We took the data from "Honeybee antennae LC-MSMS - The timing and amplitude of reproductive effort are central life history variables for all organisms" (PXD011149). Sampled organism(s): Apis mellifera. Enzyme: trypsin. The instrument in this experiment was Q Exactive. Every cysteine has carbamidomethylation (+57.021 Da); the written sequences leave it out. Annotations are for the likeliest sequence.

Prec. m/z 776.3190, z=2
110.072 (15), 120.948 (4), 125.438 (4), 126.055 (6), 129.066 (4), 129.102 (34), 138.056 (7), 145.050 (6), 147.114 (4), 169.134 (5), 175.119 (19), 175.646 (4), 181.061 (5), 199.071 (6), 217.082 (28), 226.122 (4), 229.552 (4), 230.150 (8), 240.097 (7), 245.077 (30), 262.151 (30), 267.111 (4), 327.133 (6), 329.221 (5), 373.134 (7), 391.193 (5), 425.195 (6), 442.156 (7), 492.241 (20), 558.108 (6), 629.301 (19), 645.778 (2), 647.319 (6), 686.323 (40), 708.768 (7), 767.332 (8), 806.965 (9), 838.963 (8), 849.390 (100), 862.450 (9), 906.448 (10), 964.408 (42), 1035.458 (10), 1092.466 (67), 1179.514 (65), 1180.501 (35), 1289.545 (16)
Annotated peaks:
849.390,y7
1092.466,y10
1179.514,y11
964.408,y8
686.323,y6
245.077,b2
262.151,y2
217.082,a2
492.241,y4
175.119,y1
629.301,y5
1289.545,y12-H2O
110.072,imm H
1035.458,y9
442.156,b4-H2O
373.134,b3
425.195,y7²⁺
391.193,y3
129.066,int. GA
645.778,y12-NH3²⁺
Assignment: DEQSGADYGHTESR
Chance of being right: 99%
PTMs: none
Calculated monoisotopic mass: 1550.6233 Da
Precursor error: +0.1 ppm
Explained intensity: 71%
Cleavages seen: 12 of 13
Observed mass: 1550.623 Da
Residues the ladder does not order: D1-E2